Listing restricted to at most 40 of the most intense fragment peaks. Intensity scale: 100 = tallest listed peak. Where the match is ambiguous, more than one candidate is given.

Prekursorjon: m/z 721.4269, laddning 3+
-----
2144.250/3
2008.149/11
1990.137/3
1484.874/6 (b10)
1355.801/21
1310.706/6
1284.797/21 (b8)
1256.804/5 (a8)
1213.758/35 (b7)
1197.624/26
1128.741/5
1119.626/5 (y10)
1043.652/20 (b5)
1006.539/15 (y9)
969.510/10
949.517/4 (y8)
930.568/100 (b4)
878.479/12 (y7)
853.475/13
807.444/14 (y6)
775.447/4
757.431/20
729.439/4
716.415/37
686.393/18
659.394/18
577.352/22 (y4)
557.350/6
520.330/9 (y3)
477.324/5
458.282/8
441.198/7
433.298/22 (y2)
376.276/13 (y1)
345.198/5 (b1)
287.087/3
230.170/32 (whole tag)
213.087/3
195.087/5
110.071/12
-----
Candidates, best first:
* (+229.16)-DK(+229.16)LDILGAAETGSGK(+229.16) (confidence 99%)
Modified residues: a TMT 6/10/11-plex tag on the N-terminus, a TMT 6/10/11-plex tag on K2 and a TMT 6/10/11-plex tag on K15
Chemical formula: C86[13C]12H167N20[15N]3O30
Precursor mass error: +1.2 ppm
Intensity explained: 58%
Bonds covered: 12 of 14
Organism: Canis lupus
Observed mass: 2161.259 Da

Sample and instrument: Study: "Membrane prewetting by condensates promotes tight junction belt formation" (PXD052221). Species of origin: Canis lupus familiaris. Recorded for this sample: strain: MDCK-II. Proteolysis was carried out with trypsin. Instrument: Orbitrap Fusion Lumos.